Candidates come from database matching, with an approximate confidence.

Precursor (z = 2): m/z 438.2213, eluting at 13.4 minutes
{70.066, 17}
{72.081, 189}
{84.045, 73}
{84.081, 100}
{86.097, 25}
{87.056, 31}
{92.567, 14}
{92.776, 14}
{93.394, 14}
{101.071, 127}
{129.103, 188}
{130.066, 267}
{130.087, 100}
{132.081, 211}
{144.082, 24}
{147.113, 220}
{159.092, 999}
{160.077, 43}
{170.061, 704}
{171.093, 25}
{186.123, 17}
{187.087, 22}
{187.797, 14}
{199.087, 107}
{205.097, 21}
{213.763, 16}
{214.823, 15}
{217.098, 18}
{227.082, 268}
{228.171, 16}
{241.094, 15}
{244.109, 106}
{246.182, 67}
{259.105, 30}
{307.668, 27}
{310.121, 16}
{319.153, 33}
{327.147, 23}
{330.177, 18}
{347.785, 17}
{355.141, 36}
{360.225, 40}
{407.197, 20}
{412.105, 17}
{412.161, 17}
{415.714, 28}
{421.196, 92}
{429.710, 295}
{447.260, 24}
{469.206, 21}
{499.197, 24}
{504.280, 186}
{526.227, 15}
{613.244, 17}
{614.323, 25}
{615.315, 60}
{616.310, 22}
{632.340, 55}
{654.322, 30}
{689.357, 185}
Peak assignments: 147.113: y1 +K, 246.182: y2 +V, 360.225: y3 +N, 447.260: y4 +S, 504.280: y5 +G, 632.340: y6 +Q, 689.357: y7 +G, 244.109: b2 +WG, 129.103: y1-18, 130.087: y1-17, 228.171: y2-18, 614.323: y6-18, 615.315: y6-17, 307.668: y6-18^2+, 355.141: b3-17, 412.161: b4-17, 499.197: b5-17, 613.244: b6-17, 429.710: parent-17^2+, 241.094: int GSN-18, 259.105: int GSN, 72.081: imm(V), 84.045: imm(Q-17), 84.081: imm(K-17), 87.056: imm(N), 101.071: imm(Q), 159.092: imm(W)
Best candidate: WGQGSNVK, 0.99
PTMs: none | Chemical formula: C38H58N12O12 | Matched intensity: 60% | Bonds covered: 7 of 7 | Observed mass: 874.428 Da | Stretches of unproven order: none

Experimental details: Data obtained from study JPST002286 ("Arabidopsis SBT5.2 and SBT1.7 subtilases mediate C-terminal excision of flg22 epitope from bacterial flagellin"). Sample details: organism: Arabidopsis thaliana; strain: Columbia; material: submerged culture medium; genotype: wild type; medium: B5 liquid medium with 1% sucrose; extract: Lys-C/trypsin digest. The sample was digested using trypsin. The spectra come from Q Exactive, and fragmentation was by HCD.